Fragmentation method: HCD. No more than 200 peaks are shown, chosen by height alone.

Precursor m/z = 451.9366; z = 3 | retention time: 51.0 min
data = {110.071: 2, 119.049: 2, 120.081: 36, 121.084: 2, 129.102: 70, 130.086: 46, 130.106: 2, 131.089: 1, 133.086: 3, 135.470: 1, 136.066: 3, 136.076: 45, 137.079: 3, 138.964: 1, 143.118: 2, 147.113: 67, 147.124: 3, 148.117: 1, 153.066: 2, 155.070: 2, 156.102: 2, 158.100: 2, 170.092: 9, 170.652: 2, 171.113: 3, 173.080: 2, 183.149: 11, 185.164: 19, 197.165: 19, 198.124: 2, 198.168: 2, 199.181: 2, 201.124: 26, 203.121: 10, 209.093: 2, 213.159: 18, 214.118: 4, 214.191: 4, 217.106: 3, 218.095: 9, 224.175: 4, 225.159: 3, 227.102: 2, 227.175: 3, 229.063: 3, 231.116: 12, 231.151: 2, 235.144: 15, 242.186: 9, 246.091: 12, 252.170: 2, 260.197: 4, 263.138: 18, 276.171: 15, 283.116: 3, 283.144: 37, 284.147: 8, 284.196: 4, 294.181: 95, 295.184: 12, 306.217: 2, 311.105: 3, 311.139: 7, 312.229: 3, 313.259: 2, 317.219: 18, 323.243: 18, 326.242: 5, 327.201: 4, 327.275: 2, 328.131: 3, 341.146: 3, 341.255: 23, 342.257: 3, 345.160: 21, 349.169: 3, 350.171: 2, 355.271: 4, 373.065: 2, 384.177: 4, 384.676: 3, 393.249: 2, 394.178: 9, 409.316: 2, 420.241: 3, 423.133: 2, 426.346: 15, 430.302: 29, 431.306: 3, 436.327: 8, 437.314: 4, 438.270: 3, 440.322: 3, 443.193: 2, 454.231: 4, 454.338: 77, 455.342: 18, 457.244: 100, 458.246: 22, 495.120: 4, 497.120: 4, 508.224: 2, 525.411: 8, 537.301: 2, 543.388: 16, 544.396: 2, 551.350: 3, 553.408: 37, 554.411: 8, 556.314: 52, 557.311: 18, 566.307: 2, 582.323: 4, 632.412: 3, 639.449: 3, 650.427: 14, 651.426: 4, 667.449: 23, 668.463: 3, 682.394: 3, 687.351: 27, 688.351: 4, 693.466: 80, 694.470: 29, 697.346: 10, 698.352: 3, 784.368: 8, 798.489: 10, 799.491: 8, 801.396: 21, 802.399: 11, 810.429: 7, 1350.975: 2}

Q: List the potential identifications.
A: KLVLVNMVYFK (99%)

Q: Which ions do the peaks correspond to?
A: 457.244 (y3), 294.181 (y2), 454.338 (b4), 129.102 (y1-H2O), 147.113 (y1), 556.314 (y4), 130.086 (y1-NH3), 136.076 (imm. Y), 283.144 (YF-CO internal), 553.408 (b5), 120.081 (imm. F), 687.351 (y5), 341.255 (b3), 667.449 (b6), 458.246 (LVNM internal), 801.396 (y6), 345.160 (VNM internal), 185.164 (LV-CO internal), 323.243 (b3-H2O), 213.159 (LV internal), 455.342 (b4 M+1), 263.138 (VY internal), 276.171 (y2-H2O), 235.144 (VY-CO internal), 426.346 (a4), 650.427 (b6-NH3), 295.184 (y2 M+1), 231.116 (MV internal), 246.091 (NM internal), 802.399 (y6 M+1), 798.489 (b7), 203.121 (MV-CO internal), 394.178 (MVY internal), 218.095 (NM-CO internal), 242.186 (b2), 784.368 (y6-NH3), 436.327 (b4-H2O), 284.147 (YF-CO internal M+1), 525.411 (a5), 554.411 (b5 M+1), 799.491 (b7 M+1), 311.139 (YF internal), 326.242 (LVL internal), 688.351 (y5 M+1), 651.426 (b6-NH3 M+1), 214.191 (a2), 224.175 (b2-H2O), 327.201 (LVN internal), 437.314 (b4-NH3), 214.118 (VN internal), 312.229 (VLV internal), 137.079 (imm. Y M+1), 225.159 (b2-NH3), 342.257 (b3 M+1), 508.224 (NMVY internal), 130.106 (y1-H2O M+1), 121.084 (imm. F M+1), 313.259 (a3), 131.089 (y1-NH3 M+1), 148.117 (y1 M+1)

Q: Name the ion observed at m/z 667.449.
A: m/z 667.449 corresponds to b6, i.e. the first 6 residues (KLVLVN), charge 1+.